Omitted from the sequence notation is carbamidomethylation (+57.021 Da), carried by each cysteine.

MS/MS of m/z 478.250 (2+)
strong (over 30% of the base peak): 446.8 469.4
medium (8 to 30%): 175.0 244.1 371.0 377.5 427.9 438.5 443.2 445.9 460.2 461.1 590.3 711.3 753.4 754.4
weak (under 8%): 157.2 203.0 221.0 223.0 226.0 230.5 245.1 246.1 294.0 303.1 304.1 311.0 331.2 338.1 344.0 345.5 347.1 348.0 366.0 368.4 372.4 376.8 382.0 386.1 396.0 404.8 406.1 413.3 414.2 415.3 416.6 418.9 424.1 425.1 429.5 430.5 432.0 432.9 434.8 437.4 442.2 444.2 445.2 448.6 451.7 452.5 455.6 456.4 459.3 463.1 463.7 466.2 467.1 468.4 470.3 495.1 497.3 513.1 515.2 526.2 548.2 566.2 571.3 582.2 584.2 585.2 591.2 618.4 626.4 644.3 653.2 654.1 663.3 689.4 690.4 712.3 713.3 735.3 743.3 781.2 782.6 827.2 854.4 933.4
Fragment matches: a2 at 175.0, b2 at 203.0, y2 at 244.1, a3 at 338.1, b3-18 at 348.0, y6(2+) at 377.5, y7(2+) at 427.9, y4 at 443.2, y4 M+1 at 444.2, precursor-18(2+) at 469.4, b4 at 513.1, b5-18 at 566.2, b5 at 584.2, b5 M+1 at 585.2, y5 at 590.3, y5 M+1 at 591.2, b6 at 712.3, b6 M+1 at 713.3, y6 at 753.4, y6 M+1 at 754.4
Candidates:
#1 TTYM[+15.9949]AKPK 99%
Modified residues: oxidation on M4
Theoretical neutral mass: 954.4845 Da
Matched intensity: 34%
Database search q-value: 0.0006
Organism: Thermaerobacillus caldiproteolyticus
Order taken from the database: P7-K8

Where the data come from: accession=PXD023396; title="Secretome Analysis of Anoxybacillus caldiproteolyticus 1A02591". The sample was obtained from Thermaerobacillus caldiproteolyticus. Experimental condition: strain: 1A02591; material: culture supernatant (secretome); medium: casein medium (0.3% casein, 0.2% yeast extract, artificial seawater, pH 7.5); time: 12 h growth at 55°C; extract: TCA/acetone precipitated proteins, trypsin digest; genome: JAEILW000000000. Proteins were proteolysed with trypsin. The fragmentation method was CID, and the measurements were made on LTQ Orbitrap Elite. Expect fragment mass errors of up to 0.5 m/z.